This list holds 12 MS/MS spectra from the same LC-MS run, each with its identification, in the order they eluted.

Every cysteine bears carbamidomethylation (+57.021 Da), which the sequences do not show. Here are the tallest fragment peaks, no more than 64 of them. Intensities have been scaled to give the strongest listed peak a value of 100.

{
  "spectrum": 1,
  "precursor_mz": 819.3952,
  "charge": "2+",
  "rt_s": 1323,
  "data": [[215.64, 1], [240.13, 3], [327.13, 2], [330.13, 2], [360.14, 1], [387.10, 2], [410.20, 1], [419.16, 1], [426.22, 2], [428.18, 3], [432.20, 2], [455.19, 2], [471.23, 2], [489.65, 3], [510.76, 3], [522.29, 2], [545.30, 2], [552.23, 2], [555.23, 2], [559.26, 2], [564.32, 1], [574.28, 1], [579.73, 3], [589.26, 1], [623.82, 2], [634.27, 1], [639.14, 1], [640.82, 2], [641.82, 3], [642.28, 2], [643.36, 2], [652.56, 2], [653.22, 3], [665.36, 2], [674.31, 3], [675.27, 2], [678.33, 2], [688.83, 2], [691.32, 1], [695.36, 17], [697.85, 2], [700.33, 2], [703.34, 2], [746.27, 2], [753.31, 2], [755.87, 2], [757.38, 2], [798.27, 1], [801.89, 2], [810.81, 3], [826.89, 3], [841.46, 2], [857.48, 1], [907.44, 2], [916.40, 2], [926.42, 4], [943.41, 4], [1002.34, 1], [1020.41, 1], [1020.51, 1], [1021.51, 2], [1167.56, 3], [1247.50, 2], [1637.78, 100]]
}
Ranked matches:
1. GADNLFSTHPATHNR	good, 90%
Chemical formula: C69H104N24O23; Source protein: Protease HtpX homolog (htpX, B8H051)
Fragment ions: 426.22 = y(3) | 471.23 = b(5) | 510.76 = y(9)++ | 640.82 = y(11)++ | 678.33 = y(6)-NH3 | 688.83 = y(12)-H2O++ | 695.36 = y(6) | 697.85 = y(12)++ | 943.41 = b(9) | 1020.51 = y(9) | 1167.56 = y(10) | 1637.78 = precursor

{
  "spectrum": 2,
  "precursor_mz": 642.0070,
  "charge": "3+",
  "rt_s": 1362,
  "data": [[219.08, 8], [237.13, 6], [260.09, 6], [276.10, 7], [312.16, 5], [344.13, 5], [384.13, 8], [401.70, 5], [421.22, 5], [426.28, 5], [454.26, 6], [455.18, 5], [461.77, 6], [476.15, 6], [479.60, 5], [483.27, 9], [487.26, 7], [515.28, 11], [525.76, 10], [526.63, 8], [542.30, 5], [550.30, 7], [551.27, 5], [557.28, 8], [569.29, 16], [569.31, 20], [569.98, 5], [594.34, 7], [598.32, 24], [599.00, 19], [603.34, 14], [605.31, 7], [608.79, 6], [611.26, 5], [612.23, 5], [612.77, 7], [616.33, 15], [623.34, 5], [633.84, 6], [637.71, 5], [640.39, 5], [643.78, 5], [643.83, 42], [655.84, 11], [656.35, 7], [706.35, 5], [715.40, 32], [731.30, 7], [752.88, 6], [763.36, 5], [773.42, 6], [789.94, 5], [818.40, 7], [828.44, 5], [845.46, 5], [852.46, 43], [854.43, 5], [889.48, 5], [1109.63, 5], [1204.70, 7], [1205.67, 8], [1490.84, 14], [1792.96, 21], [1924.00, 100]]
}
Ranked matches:
1. MSGASGKTPAAIHVTPEAAK	firm, 99%
Chemical formula: C82H138N24O27S; Source protein: Phosphogluconate dehydratase (edd, A0A0H3CB86)
Fragment ions: 219.08 = b(2) | 276.10 = b(3) | 483.27 = y(9)++ | 515.28 = y(5) | 550.30 = y(17)+++ | 569.31 = y(18)+++ | 598.32 = y(6)-H2O | 605.31 = b(13)++ | 616.33 = y(6) | 715.40 = y(7) | 818.40 = b(17)++ | 852.46 = y(8) | 1490.84 = y(15) | 1792.96 = y(19) | 1924.00 = precursor

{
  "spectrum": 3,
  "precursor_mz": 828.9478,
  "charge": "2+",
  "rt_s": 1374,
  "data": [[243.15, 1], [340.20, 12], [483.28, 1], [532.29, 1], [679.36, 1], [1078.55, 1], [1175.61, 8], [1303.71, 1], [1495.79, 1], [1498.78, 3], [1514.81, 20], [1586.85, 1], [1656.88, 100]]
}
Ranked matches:
1. AAPGGKPTQVAFSQAAR	good, 90%
Chemical formula: C72H117N23O22; Source protein: Dihydroxy-acid dehydratase (ilvD, B8H367)
Fragment ions: 243.15 = GGK internal | 340.20 = PGGK internal | 532.29 = y(5) | 679.36 = y(6) | 1175.61 = y(11) | 1303.71 = y(12) | 1514.81 = y(15) | 1656.88 = precursor

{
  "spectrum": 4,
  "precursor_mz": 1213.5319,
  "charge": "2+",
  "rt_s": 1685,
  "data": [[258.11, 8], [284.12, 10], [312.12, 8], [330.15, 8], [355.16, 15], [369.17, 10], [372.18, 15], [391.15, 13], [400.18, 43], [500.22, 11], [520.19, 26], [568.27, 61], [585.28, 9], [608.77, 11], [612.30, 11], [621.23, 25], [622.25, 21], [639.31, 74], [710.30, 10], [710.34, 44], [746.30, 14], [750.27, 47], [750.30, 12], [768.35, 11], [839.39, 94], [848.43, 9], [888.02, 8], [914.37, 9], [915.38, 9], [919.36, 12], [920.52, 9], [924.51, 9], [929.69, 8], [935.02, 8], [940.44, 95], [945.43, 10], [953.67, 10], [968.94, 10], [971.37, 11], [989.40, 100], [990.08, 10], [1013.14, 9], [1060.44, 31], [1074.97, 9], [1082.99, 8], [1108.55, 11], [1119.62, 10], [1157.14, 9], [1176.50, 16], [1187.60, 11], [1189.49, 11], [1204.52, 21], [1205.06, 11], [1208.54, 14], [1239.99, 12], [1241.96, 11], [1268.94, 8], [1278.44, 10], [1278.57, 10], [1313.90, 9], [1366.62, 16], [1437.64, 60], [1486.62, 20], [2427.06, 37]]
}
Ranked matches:
1. AGEAAPAAAETPAEEAPAAETEEGEG	firm, 99%
Chemical formula: C99H152N26O45; Source protein: Large ribosomal subunit protein uL3 (rplC, Q9A8V3)
Fragment ions: 258.11 = b(3) | 391.15 = y(4) | 400.18 = b(5) | 520.19 = y(5) | 568.27 = b(7) | 621.23 = y(6) | 639.31 = b(8) | 710.34 = b(9) | 750.27 = y(7) | 839.39 = b(10) | 940.44 = b(11) | 989.40 = y(10) | 1060.44 = y(11) | 1108.55 = b(13) | 1189.49 = y(12) | 1204.52 = precursor-H2O++ | 1366.62 = b(15) | 1437.64 = b(16) | 1486.62 = y(15)

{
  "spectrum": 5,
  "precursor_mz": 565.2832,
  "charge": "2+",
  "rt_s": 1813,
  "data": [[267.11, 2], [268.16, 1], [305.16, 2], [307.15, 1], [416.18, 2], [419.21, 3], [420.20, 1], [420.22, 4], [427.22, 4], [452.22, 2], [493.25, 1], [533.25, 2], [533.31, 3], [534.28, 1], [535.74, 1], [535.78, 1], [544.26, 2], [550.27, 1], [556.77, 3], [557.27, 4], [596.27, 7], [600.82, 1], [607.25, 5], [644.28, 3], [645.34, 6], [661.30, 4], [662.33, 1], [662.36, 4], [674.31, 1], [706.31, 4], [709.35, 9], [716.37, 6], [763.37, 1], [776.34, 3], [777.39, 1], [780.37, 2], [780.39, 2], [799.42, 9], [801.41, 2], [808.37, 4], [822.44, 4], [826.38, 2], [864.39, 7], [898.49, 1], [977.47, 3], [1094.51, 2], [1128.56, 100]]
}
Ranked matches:
1. RFDGGQFFR	good, 90%
Chemical formula: C52H72N16O13; Source protein: peptidylprolyl isomerase (CCNA_01030, A0A0H3C5B3)
Fragment ions: 305.16 = y(2)-NH3 | 419.21 = b(3) | 452.22 = y(3)-NH3 | 533.25 = b(5) | 556.77 = precursor-NH3++ | 644.28 = b(6)-NH3 | 661.30 = b(6) | 808.37 = b(7) | 826.38 = y(7)

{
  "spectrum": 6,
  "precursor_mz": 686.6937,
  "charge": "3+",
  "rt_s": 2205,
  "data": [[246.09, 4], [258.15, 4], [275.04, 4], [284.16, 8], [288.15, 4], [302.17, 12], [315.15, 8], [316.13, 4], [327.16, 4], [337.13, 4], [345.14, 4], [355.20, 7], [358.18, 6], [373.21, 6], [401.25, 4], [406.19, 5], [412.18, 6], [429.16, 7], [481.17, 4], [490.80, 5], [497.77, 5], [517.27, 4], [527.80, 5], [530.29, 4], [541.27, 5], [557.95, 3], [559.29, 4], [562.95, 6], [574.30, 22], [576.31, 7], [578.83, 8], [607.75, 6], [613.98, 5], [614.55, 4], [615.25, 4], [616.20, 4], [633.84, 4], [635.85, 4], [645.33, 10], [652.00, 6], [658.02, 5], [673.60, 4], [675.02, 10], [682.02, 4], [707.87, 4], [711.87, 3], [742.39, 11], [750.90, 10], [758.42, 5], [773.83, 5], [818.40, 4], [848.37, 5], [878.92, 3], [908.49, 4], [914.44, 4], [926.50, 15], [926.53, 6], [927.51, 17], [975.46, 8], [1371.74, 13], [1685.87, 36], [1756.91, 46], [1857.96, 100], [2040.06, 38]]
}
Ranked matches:
1. SLTAWQTDTKPALAPGSWK	firm, 99%
Chemical formula: C94H144N24O28; Source protein: tRNA dimethylallyltransferase (miaA, B8GXU1)
Fragment ions: 284.16 = b(3)-H2O | 302.17 = b(3) | 315.15 = WQ internal | 355.20 = b(4)-H2O | 373.21 = b(4) | 527.80 = y(10)++ | 541.27 = b(5)-H2O | 559.29 = b(5) | 574.30 = y(5) | 635.85 = y(12)++ | 645.33 = y(6) | 758.42 = y(7) | 908.49 = y(9)-H2O | 926.50 = y(9) | 927.51 = y(9) isotope | 1371.74 = y(13) | 1685.87 = y(15) | 1756.91 = y(16) | 1857.96 = y(17)

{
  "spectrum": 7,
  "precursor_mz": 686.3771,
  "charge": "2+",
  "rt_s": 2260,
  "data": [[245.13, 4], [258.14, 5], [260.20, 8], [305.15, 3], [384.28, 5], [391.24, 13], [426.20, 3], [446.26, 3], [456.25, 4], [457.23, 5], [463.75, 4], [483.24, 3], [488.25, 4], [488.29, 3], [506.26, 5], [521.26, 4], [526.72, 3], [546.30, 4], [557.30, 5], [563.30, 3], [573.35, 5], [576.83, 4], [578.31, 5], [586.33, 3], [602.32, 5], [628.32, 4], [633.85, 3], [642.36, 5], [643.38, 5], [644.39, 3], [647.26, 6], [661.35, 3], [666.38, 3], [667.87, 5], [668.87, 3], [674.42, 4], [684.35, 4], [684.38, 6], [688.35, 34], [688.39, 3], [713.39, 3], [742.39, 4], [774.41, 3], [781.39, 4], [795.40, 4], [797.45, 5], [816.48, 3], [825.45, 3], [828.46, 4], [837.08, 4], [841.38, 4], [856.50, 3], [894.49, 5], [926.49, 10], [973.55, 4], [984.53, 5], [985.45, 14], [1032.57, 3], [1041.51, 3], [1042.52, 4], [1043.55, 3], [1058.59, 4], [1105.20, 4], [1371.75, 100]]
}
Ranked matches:
1. ARLDIDLEDAIK	good, 90%
Chemical formula: C59H102N16O21; Source protein: DnaJ-class molecular chaperone (CCNA_02860, A0A0H3CBN0)
Fragment ions: 260.20 = y(2) | 446.26 = y(4) | 456.25 = b(4) | 463.75 = b(8)++ | 521.26 = b(9)++ | 557.30 = y(5)-H2O | 642.36 = y(11)-NH3++ | 684.38 = b(6) | 688.39 = y(6) | 797.45 = b(7) | 926.49 = b(8) | 1041.51 = b(9) | 1371.75 = precursor

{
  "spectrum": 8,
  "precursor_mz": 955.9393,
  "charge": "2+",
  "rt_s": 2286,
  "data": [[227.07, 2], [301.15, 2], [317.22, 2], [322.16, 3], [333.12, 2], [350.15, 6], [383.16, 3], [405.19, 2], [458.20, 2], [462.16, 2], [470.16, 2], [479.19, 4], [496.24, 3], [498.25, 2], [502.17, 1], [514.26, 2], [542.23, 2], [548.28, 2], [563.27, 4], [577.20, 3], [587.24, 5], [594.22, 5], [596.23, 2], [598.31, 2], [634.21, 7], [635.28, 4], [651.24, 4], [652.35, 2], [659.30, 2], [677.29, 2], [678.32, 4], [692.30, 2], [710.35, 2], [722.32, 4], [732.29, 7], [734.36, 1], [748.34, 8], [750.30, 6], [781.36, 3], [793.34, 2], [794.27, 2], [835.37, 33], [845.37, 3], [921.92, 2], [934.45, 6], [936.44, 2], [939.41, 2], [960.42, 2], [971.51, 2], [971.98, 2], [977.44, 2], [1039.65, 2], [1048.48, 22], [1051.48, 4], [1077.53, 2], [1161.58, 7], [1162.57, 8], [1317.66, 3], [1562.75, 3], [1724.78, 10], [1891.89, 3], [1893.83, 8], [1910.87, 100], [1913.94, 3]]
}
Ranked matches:
1. WYEDGVLNVSANCIDR	firm, 99%
Chemical formula: C82H123N23O28S; Source protein: Acetyl-coenzyme A synthetase (acsA, Q9A2I0)
Fragment ions: 301.15 = NVS internal | 322.16 = a(2) | 350.15 = b(2) | 479.19 = b(3) | 563.27 = y(4) | 594.22 = b(4) | 651.24 = b(5) | 659.30 = y(5)-H2O | 677.29 = y(5) | 732.29 = b(6)-H2O | 748.34 = y(6) | 750.30 = b(6) | 781.36 = y(14)++ | 835.37 = y(7) | 845.37 = b(7)-H2O | 934.45 = y(8) | 960.42 = b(8)-NH3 | 977.44 = b(8) | 1048.48 = y(9) | 1161.58 = y(10) | 1162.57 = y(10) isotope | 1317.66 = y(12) | 1724.78 = y(15) | 1910.87 = precursor

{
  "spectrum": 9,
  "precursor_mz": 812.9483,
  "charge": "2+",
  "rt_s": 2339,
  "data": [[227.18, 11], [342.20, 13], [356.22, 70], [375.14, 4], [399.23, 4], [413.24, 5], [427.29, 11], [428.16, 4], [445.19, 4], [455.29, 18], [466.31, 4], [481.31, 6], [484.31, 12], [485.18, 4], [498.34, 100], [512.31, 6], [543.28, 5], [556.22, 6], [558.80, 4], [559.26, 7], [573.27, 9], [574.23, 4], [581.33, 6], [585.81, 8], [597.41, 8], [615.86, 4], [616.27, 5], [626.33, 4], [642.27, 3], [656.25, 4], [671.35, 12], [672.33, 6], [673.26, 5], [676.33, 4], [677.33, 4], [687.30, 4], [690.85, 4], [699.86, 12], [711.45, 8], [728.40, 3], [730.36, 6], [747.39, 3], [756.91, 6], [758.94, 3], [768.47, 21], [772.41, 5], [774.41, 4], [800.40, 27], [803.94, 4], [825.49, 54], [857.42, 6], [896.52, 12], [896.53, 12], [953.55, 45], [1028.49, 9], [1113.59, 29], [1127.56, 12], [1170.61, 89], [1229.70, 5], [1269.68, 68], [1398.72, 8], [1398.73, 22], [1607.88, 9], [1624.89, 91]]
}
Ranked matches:
1. ILEVGCGAGGNVPLLR	firm, 99%
Chemical formula: C70H121N21O21S; Source protein: Methyltransferase (CCNA_02985, A0A0H3CAG4)
Fragment ions: 227.18 = b(2) | 342.20 = LEV internal | 356.22 = b(3) | 399.23 = LEVG internal | 427.29 = a(4) | 455.29 = b(4) | 481.31 = y(4)-NH3 | 484.31 = a(5) | 498.34 = y(4) | 512.31 = b(5) | 585.81 = y(12)++ | 597.41 = y(5) | 672.33 = b(6) | 690.85 = y(14)-H2O++ | 699.86 = y(14)++ | 711.45 = y(6) | 747.39 = y(15)-H2O++ | 768.47 = y(7) | 772.41 = a(8) | 800.40 = b(8) | 803.94 = precursor-H2O++ | 825.49 = y(8) | 857.42 = b(9) | 896.53 = y(9) | 953.55 = y(10) | 1028.49 = b(11) | 1113.59 = y(11) | 1127.56 = b(12) | 1170.61 = y(12) | 1269.68 = y(13) | 1398.72 = y(14) | 1624.89 = precursor

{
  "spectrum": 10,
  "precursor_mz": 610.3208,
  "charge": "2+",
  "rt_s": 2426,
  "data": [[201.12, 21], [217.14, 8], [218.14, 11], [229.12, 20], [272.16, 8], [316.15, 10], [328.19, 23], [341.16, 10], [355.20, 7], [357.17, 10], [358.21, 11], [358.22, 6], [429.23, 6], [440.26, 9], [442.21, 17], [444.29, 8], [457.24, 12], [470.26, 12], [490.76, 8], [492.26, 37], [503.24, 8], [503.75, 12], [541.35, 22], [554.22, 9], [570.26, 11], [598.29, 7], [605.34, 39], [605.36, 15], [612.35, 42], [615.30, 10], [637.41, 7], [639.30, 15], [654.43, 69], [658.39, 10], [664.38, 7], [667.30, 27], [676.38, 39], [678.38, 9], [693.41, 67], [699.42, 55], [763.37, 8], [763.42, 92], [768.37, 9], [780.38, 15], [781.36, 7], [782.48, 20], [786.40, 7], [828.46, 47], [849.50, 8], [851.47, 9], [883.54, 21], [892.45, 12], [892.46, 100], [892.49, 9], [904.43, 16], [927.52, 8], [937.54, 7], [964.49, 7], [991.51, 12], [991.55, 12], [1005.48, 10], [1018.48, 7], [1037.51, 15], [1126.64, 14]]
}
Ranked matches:
1. DLVESALAM[+15.9949]VR	firm, 99%
Chemical formula: C51H90N14O18S; Source protein: ATP-dependent protease ATPase subunit HslU (hslU, B8GW06)
Fragment ions: 201.12 = a(2) | 229.12 = b(2) | 272.16 = SAL internal | 316.15 = VES internal | 328.19 = b(3) | 457.24 = b(4) | 492.26 = y(4) | 541.35 = y(5)-CH4SO | 605.34 = y(5) | 615.30 = b(6) | 676.38 = y(6) | 699.42 = y(7)-CH4SO | 763.42 = y(7) | 828.46 = y(8)-CH4SO | 892.45 = y(8) | 927.52 = y(9)-CH4SO | 991.51 = y(9)
Looks chimeric with: HNGGMGLLLSGVPGVPPAR, 3+, precursor 610.33. Ions: 440.26 = y(4) | 667.30 = b(7) | 693.41 = y(7) | 780.38 = b(8) | 849.50 = y(9) | 1037.51 = b(11)

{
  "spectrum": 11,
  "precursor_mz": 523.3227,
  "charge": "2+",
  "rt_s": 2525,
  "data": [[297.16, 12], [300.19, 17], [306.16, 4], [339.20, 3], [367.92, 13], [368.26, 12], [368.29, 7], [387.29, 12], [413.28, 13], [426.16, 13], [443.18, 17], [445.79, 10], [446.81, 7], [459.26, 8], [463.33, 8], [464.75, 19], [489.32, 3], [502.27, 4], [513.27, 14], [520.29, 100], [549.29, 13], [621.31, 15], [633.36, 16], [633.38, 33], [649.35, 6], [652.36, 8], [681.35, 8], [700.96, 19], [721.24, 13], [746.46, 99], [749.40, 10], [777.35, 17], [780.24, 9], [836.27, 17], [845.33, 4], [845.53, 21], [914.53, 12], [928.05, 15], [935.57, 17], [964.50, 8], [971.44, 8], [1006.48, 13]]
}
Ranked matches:
1. LSVLIPTFR	firm, 99%
Chemical formula: C50H84N12O12; Source protein: Glycosyltransferase hfsG (hfsG, A0A0H3C998)
Fragment ions: 300.19 = b(3) | 413.28 = b(4) | 459.26 = IPTF internal | 502.27 = y(4)-H2O | 520.29 = y(4) | 633.38 = y(5) | 746.46 = y(6) | 845.53 = y(7)

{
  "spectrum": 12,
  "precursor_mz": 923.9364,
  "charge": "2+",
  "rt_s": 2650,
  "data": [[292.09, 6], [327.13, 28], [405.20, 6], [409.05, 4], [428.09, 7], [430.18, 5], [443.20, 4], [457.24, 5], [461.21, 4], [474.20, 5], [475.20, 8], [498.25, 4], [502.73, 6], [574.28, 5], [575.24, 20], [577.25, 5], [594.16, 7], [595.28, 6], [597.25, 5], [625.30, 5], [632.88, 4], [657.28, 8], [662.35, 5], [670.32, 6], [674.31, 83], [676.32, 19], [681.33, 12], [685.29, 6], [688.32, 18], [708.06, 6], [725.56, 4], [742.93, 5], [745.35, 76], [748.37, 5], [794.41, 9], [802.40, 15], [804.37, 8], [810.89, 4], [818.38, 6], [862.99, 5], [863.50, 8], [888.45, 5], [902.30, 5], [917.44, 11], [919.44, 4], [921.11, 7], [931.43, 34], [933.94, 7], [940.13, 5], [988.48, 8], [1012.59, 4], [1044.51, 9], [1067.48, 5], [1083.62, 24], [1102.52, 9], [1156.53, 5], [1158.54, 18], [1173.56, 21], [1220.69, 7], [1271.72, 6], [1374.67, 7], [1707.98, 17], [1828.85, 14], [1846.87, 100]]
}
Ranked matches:
1. NPDFTLDLWAPGDETR	firm, 99%
Chemical formula: C82H119N21O28; Source protein: Uncharacterized protein (CCNA_02091, A0A0H3C8X9)
Fragment ions: 327.13 = b(3) | 405.20 = y(3) | 474.20 = b(4) | 574.28 = PDFTL internal | 575.24 = b(5) | 577.25 = y(5) | 657.28 = y(6)-NH3 | 670.32 = b(6)-H2O | 674.31 = y(6) | 688.32 = b(6) | 745.35 = y(7) | 818.38 = y(14)++ | 931.43 = y(8) | 1044.51 = y(9) | 1102.52 = b(9) | 1156.53 = b(10)-NH3 | 1173.56 = b(10) | 1846.87 = precursor

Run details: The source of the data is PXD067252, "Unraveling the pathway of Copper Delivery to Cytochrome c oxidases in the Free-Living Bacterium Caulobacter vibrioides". Material from Caulobacter vibrioides NA1000 was analysed. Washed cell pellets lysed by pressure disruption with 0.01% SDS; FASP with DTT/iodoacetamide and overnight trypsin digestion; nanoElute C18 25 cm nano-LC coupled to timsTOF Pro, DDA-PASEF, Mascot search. Experimental condition: strain: NA1000; material: whole cells. The digesting enzyme was trypsin. Instrument | timsTOF Pro.